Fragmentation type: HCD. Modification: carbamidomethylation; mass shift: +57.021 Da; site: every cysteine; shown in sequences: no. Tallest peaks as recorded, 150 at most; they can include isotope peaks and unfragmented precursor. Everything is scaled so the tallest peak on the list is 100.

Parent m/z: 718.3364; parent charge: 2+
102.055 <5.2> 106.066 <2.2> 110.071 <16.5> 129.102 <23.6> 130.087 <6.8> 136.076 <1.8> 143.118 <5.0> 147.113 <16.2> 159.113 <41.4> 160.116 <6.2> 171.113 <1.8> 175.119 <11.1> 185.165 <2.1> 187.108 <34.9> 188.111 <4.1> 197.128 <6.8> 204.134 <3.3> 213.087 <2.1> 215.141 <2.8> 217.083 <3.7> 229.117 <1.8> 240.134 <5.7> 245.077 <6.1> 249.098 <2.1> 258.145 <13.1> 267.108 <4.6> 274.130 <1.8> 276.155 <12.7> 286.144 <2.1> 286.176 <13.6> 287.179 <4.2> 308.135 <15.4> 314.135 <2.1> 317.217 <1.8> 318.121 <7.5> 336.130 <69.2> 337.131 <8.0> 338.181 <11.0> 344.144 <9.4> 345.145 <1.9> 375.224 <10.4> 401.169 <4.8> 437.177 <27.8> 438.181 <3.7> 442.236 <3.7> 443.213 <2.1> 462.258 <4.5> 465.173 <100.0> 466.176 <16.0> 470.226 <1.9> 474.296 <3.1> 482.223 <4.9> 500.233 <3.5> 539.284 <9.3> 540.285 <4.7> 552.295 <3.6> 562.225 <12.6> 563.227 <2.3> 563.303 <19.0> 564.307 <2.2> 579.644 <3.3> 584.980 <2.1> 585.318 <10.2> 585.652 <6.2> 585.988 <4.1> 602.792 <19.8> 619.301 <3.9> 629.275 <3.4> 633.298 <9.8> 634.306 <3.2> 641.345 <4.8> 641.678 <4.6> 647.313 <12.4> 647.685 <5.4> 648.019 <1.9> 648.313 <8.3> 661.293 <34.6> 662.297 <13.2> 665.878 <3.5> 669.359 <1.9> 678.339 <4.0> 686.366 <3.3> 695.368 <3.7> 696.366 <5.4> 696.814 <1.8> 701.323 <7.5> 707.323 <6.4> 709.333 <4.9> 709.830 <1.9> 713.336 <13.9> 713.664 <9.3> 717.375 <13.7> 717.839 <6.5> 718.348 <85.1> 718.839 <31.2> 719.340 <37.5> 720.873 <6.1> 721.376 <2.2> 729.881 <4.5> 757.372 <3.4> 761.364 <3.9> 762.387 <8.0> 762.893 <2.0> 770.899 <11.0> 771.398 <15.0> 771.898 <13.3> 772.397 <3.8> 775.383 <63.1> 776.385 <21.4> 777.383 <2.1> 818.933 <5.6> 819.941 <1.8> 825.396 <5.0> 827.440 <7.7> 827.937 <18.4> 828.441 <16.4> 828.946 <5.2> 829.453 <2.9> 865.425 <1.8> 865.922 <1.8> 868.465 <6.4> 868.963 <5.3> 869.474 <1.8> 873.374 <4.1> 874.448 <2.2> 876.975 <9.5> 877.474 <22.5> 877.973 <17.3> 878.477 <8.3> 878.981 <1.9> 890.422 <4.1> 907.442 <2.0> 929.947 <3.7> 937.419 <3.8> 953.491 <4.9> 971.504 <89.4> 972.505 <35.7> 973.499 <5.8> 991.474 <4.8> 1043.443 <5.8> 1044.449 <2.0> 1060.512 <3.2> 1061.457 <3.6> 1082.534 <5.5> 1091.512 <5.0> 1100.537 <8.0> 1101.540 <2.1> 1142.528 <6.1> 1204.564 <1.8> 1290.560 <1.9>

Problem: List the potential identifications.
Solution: [-17.0265]-QSHEPVPDTSVEK [confident, 99%]

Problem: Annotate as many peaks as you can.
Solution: 102.055 E immonium | 110.071 H immonium | 129.102 y1-H2O | 130.087 y1-NH3 | 147.113 y1 | 159.113 internal SV-CO | 160.116 internal SV-CO M+1 | 187.108 internal SV | 188.111 internal SV M+1 | 197.128 internal PV | 213.087 internal PD | 217.083 internal DT | 229.117 internal VE | 249.098 internal HE-H2O | 258.145 y2-H2O | 267.108 internal HE | 276.155 y2 | 308.135 a3 | 314.135 internal PDT | 318.121 b3-H2O | 336.130 b3 | 337.131 b3 M+1 | 375.224 y3 | 401.169 internal PDTS | 437.177 a4 | 438.181 a4 M+1 | 462.258 y4 | 465.173 b4 | 466.176 b4 M+1 | 500.233 internal PDTSV | 562.225 b5 | 563.227 b5 M+1 | 563.303 y5 | 564.307 y5 M+1 | 619.301 y11++ | 629.275 internal PDTSVE | 633.298 a6 | 634.306 a6 M+1 | 661.293 b6 | 662.297 b6 M+1 | 709.333 precursor-H2O++ | 709.830 precursor-H2O++ M+1 | 757.372 y7-H2O | 775.383 y7 | 776.385 y7 M+1 | 777.383 y7 M+2 | 873.374 b8 | 874.448 y8 | 953.491 y9-H2O | 971.504 y9 | 972.505 y9 M+1 | 1043.443 b10-H2O | 1044.449 b10-H2O M+1 | 1061.457 b10 | 1082.534 y10-H2O | 1100.537 y10 | 1101.540 y10 M+1

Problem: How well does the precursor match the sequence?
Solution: Calculated m/z 718.3386 implies an error of -3.1 ppm.

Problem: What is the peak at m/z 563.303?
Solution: m/z 563.303 is identified as y5, representing the last 5 residues (TSVEK), charge 1+.

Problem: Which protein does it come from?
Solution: YEATS domain-containing protein 2 (YEATS2, Q9ULM3), residues 371 to 383.